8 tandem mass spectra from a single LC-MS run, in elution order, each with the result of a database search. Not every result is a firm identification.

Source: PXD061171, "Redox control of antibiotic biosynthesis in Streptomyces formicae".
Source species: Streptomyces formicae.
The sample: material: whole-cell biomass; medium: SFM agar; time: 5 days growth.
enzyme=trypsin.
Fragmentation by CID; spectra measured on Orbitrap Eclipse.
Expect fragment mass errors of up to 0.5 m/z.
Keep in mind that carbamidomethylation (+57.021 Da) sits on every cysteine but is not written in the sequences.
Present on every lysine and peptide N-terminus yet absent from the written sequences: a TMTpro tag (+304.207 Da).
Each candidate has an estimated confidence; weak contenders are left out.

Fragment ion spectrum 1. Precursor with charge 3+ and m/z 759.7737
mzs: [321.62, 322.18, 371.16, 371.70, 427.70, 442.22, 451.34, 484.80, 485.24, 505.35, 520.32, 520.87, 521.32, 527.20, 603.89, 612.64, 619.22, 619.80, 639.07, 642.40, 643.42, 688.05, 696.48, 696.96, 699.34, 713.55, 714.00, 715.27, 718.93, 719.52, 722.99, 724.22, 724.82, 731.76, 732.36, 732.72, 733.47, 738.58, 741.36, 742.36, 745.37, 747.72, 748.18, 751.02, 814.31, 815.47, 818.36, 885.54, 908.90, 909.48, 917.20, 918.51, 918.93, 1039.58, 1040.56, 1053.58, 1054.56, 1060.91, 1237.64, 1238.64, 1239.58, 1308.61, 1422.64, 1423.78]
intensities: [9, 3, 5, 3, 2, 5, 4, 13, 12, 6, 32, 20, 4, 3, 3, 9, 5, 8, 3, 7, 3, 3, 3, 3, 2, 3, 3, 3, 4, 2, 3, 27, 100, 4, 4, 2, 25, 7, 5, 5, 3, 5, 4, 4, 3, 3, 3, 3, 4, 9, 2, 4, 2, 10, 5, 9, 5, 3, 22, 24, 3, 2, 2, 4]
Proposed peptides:
* TVHVLNAPSPAATASLPIGR at M+1: almost certain, 98%
Bond coverage: 7 of 19
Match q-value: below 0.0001
Neutral mass: 2276.299 Da (M+1 peak)
Annotated peaks:
m/z 321.62: b3²⁺ or y6²⁺
m/z 371.16: b4²⁺
m/z 442.22: y4
m/z 484.80: b6²⁺
m/z 505.35: b2
m/z 520.32: b7²⁺
m/z 527.20: y11²⁺
m/z 612.64: b9²⁺
m/z 619.80: y13²⁺
m/z 741.36: b4
m/z 885.54: y9
m/z 909.48: b16-NH3²⁺ or b16-H2O²⁺
m/z 1039.58: b7
m/z 1040.56: b7 13C
m/z 1053.58: y11
m/z 1054.56: y11 13C
m/z 1237.64: y13
m/z 1308.61: y14

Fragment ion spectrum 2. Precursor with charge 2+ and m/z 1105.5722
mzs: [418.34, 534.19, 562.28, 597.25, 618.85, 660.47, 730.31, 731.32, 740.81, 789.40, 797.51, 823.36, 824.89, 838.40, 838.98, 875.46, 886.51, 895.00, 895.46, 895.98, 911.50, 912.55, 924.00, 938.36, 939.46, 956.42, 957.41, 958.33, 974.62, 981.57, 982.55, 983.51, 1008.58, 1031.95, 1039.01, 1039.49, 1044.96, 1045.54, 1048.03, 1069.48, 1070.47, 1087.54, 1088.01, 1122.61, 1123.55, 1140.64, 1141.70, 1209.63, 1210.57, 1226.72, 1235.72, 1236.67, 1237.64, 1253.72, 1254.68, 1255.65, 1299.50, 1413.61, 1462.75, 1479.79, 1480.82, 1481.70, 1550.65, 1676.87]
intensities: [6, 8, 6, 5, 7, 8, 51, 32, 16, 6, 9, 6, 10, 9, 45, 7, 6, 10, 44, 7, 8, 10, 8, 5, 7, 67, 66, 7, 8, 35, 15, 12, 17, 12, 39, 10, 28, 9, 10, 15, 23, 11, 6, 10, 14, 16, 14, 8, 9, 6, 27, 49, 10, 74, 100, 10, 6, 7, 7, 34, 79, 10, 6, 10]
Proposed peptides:
* LLEHN[Deamidated]AGTLPEPVLGDDD: highly likely, 85%
Mass error: +10.1 ppm
Bond coverage: 13 of 17
Neutral mass: 2209.130 Da
Annotated peaks:
m/z 418.34: b1
m/z 534.19: y5
m/z 660.47: b3
m/z 730.31: y7
m/z 731.32: y7 13C
m/z 740.81: b11²⁺
m/z 789.40: b12²⁺
m/z 797.51: b4
m/z 838.98: b13²⁺
m/z 895.46: b5-NH3 or b14²⁺
m/z 912.55: b5
m/z 924.00: b15²⁺
m/z 938.36: y9-H2O
m/z 956.42: y9
m/z 981.57: b16²⁺
m/z 983.51: b6
m/z 1039.01: b17²⁺
m/z 1069.48: y10
m/z 1123.55: b8-H2O
m/z 1209.63: y12-H2O
m/z 1226.72: a9
m/z 1236.67: b9-H2O
m/z 1254.68: b9
m/z 1255.65: b9 13C
m/z 1413.61: y14
m/z 1462.75: b11-H2O
m/z 1480.82: b11
m/z 1481.70: b11 13C
m/z 1550.65: y15
m/z 1676.87: b13

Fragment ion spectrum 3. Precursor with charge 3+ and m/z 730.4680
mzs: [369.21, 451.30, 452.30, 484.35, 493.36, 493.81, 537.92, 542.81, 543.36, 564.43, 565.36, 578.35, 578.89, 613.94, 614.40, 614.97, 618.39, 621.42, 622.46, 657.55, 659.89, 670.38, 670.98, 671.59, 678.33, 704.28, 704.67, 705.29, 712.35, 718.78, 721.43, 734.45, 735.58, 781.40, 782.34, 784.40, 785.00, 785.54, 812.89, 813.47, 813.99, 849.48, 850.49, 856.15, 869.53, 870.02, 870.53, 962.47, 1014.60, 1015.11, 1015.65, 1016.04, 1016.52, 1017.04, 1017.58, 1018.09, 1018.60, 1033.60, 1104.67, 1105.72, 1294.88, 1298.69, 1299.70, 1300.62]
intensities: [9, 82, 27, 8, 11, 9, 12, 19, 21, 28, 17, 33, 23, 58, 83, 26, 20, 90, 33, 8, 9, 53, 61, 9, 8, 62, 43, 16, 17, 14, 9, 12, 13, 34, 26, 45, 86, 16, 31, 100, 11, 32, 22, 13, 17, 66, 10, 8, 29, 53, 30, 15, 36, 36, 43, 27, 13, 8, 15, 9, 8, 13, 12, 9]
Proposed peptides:
* KFTVAAIDLGIK at M+1: almost certain, 99%
Bond coverage: 10 of 11
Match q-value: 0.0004
Neutral mass: 2188.382 Da (M+1 peak)
Annotated peaks:
m/z 369.21: b1²⁺
m/z 451.30: y1
m/z 452.30: y1 13C
m/z 493.36: b3²⁺
m/z 542.81: b4²⁺
m/z 564.43: y2
m/z 578.35: b5²⁺
m/z 613.94: b6²⁺
m/z 621.42: y3
m/z 622.46: y3 13C
m/z 670.38: b7²⁺
m/z 734.45: y4
m/z 784.40: b9²⁺
m/z 813.47: b10²⁺
m/z 849.48: y5
m/z 850.49: y5 13C
m/z 870.02: b11²⁺
m/z 962.47: y6
m/z 1033.60: y7
m/z 1104.67: y8
m/z 1105.72: y8 13C

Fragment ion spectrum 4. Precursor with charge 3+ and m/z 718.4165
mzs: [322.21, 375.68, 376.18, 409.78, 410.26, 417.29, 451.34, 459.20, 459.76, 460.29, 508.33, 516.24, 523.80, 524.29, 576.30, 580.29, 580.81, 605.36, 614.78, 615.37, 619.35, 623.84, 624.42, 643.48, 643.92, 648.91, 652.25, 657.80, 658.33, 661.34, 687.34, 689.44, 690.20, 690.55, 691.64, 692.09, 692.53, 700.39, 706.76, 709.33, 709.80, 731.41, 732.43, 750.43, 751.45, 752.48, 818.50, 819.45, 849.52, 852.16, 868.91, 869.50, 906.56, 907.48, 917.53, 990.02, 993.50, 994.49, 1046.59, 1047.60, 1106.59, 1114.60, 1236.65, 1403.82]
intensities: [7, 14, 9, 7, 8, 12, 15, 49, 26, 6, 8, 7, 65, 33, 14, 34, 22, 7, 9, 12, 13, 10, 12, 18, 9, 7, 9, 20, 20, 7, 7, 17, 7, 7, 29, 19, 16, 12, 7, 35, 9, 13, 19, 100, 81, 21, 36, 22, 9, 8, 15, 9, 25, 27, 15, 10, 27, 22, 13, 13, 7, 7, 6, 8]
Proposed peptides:
* ASLLEVELSGVPHVIER at M+1: almost certain, 99%
Bond coverage: 13 of 16
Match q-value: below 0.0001
Neutral mass: 2152.228 Da (M+1 peak)
Annotated peaks:
m/z 375.68: y6²⁺
m/z 376.18: b1
m/z 409.78: b5²⁺
m/z 417.29: y3
m/z 459.20: b6²⁺
m/z 516.24: y4
m/z 523.80: b7²⁺
m/z 576.30: b3
m/z 580.29: b8²⁺
m/z 623.84: b9²⁺
m/z 643.48: b10-H2O²⁺
m/z 652.25: b10²⁺
m/z 689.44: b4
m/z 732.43: y13²⁺ or y6-H2O
m/z 750.43: y6
m/z 818.50: b5
m/z 819.45: b5 13C
m/z 849.52: y7
m/z 868.91: b14²⁺
m/z 906.56: y8
m/z 917.53: b6
m/z 990.02: b16²⁺
m/z 993.50: y9
m/z 994.49: y9 13C
m/z 1046.59: b7
m/z 1106.59: y10

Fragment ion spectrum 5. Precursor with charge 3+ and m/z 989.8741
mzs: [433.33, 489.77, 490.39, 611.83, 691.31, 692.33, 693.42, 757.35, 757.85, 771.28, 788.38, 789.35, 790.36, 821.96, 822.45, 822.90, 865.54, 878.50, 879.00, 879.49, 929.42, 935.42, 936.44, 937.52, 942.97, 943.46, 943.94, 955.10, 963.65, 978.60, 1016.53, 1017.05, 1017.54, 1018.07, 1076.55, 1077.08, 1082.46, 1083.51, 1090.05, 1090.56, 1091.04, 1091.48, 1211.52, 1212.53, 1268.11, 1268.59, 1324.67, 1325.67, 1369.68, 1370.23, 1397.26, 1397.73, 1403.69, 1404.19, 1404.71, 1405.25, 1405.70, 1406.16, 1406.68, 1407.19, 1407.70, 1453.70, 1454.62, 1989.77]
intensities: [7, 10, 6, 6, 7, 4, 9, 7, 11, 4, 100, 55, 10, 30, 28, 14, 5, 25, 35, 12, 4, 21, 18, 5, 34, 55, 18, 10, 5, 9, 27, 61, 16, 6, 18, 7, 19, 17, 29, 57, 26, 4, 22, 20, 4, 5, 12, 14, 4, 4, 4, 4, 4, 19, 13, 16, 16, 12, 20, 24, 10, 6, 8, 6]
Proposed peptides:
* QKLPFYQEIEFFPPQQYR at M+1: highly likely, 95%
Bond coverage: 12 of 17
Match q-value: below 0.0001
Neutral mass: 2966.600 Da (M+1 peak)
Annotated peaks:
m/z 489.77: b3²⁺
m/z 611.83: b5²⁺
m/z 691.31: y5
m/z 692.33: y5 13C
m/z 693.42: b6²⁺
m/z 757.85: b7²⁺
m/z 771.28: y6-NH3
m/z 788.38: y6
m/z 789.35: y6 13C
m/z 821.96: b8²⁺
m/z 865.54: b2
m/z 879.00: b9²⁺
m/z 935.42: y7
m/z 943.46: b10²⁺
m/z 978.60: b3
m/z 1017.05: b11²⁺
m/z 1082.46: y8
m/z 1090.56: b12²⁺
m/z 1211.52: y9
m/z 1212.53: y9 13C
m/z 1268.11: y17²⁺
m/z 1324.67: y10
m/z 1453.70: y11

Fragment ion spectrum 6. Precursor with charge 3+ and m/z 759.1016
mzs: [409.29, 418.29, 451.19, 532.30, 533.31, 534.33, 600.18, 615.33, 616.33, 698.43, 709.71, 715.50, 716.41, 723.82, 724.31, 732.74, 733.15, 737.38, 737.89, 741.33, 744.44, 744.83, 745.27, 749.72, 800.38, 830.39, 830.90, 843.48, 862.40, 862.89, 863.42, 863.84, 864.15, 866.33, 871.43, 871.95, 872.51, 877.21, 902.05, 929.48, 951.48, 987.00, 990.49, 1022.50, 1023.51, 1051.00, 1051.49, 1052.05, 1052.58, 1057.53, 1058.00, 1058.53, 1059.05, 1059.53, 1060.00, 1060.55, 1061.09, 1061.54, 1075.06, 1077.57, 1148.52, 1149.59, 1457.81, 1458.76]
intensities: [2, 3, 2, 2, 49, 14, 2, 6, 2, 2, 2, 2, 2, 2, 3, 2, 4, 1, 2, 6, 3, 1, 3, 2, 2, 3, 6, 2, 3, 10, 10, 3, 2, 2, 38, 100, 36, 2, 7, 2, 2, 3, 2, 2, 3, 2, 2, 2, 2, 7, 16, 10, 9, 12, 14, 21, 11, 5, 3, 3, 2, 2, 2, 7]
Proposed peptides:
* LDQRPLVASFVEAAVAAGR at M+1: highly likely, 90%
* LDQ[Deamidated]RPLVASFVEAAVAAGR: less likely, 10%
The extra dalton could be deamidation or an isotope peak.
Bond coverage: 10 of 18
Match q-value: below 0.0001
Neutral mass: 2274.283 Da (M+1 peak)
Annotated peaks for the first candidate:
m/z 409.29: b4²⁺
m/z 418.29: b1
m/z 533.31: b2
m/z 534.33: b2 13C
m/z 615.33: y7
m/z 616.33: y7 13C
m/z 744.44: y8
m/z 830.39: b12²⁺
m/z 843.48: y9
m/z 862.89: y17-H2O²⁺ or y17-NH3²⁺
m/z 866.33: b13²⁺
m/z 871.95: y17²⁺
m/z 990.49: y10
m/z 1059.53: y11-H2O
m/z 1060.55: y11-NH3
m/z 1077.57: y11
m/z 1148.52: y12
m/z 1457.81: y15

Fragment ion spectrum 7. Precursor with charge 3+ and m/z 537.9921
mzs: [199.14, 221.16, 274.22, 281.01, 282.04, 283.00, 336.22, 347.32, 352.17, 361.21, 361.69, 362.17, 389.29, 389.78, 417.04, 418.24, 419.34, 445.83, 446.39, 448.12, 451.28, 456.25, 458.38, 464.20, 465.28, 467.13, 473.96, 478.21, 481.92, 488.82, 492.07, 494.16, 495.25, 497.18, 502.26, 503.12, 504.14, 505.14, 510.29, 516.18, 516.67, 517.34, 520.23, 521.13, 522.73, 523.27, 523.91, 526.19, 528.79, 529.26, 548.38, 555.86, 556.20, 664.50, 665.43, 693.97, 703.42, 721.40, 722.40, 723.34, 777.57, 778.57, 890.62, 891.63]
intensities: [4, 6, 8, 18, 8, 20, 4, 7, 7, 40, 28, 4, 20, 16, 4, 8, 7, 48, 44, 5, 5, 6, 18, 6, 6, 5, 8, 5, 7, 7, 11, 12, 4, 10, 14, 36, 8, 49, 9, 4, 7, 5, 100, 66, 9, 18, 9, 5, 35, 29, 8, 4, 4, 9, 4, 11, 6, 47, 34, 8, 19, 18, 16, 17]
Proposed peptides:
* FVLLLPGTSFGR at M+1: about even, 45%
Neutral mass: 1610.954 Da (M+1 peak)
Annotated peaks:
m/z 361.21: y7²⁺ or y3-H2O
m/z 523.27: b7²⁺ or a2
m/z 664.50: b3
m/z 665.43: b3 13C
m/z 721.40: y7
m/z 777.57: b4
m/z 890.62: b5

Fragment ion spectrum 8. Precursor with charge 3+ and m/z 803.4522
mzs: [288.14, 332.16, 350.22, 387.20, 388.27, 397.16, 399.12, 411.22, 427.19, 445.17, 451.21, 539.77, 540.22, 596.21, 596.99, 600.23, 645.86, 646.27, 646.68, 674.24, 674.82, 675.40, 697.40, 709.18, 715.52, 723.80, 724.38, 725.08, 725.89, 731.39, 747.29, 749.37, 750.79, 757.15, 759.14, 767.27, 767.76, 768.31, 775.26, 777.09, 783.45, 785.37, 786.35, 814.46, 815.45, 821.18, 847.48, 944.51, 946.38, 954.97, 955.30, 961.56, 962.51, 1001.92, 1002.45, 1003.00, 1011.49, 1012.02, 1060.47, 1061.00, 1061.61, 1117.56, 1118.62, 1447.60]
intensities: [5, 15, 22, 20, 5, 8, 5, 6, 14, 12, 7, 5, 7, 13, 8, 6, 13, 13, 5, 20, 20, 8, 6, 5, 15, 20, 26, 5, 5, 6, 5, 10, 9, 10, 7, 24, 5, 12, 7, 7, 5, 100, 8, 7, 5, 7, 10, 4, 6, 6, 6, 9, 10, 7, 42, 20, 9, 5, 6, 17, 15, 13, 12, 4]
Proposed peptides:
* TDEAVEELVGVFVNTLVLR at M+1: almost certain, 98%
Bond coverage: 7 of 18
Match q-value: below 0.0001
Neutral mass: 2407.335 Da (M+1 peak)
Annotated peaks:
m/z 288.14: y2
m/z 387.20: y3
m/z 388.27: y3 13C
m/z 646.27: b9²⁺
m/z 674.82: b10²⁺
m/z 697.40: y6-H2O
m/z 715.52: y6
m/z 724.38: b11²⁺
m/z 785.37: y14-H2O²⁺
m/z 814.46: y7
m/z 961.56: y8
m/z 1002.45: b16-H2O²⁺
m/z 1011.49: b16²⁺
m/z 1117.56: y10 or b18²⁺